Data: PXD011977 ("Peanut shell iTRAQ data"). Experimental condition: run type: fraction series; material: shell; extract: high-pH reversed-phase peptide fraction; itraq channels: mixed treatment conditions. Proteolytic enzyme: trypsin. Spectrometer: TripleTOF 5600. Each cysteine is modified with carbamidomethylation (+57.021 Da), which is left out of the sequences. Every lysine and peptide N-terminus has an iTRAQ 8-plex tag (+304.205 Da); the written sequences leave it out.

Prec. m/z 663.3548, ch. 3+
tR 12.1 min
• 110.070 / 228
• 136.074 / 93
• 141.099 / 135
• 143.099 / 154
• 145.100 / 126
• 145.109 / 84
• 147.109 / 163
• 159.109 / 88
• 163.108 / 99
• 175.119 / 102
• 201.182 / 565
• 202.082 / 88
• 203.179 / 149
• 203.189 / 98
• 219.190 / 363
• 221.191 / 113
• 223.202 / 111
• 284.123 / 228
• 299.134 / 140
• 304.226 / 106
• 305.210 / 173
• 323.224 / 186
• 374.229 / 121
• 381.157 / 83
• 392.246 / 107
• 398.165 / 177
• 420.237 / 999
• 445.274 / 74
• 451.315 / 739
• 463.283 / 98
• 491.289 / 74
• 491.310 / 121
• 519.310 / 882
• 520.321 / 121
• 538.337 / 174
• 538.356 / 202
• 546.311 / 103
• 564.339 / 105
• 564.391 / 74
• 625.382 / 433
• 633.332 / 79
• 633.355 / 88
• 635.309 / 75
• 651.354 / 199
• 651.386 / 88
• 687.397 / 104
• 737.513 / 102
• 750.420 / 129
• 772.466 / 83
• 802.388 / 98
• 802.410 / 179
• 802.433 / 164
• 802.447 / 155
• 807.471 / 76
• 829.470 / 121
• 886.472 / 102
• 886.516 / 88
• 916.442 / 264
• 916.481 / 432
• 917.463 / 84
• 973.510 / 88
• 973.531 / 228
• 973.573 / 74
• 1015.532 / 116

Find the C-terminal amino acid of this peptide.
Lysine (K).

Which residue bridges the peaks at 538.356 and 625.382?
Observed difference: 87.026. Matching residue: serine (S). Residue mass: 87.032.

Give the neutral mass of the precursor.
Neutral mass: 1987.043 Da; formula: (m/z − 1.00728) × 3.

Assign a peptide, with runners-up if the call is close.
1. DVPADNVSGGFSSK (99%)

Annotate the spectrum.
y(1) 451.315
y(2) 538.356
y(3) 625.382
y(4) 772.466
y(5) 829.470
y(7) 973.531
b(1) 420.237
b(2) 519.310
b(4) 687.397
b(5) 802.433
b(6) 916.481
b(7) 1015.532
a(1) 392.246
a(2) 491.310
int. SGG 202.082
int. PAD 284.123
int. PADN 398.165

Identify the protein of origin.
non-specific serine/threonine protein kinase (Ahy_A01g000270, A0A445EK21), residues 47 to 60.

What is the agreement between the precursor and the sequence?
Calculated m/z 663.3563 implies an error of -2.3 ppm.

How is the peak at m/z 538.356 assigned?
m/z 538.356 is y(2): the last 2 residues (SK), charge 1+.

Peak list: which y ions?
y1, y2, y3, y4, y5 and y7.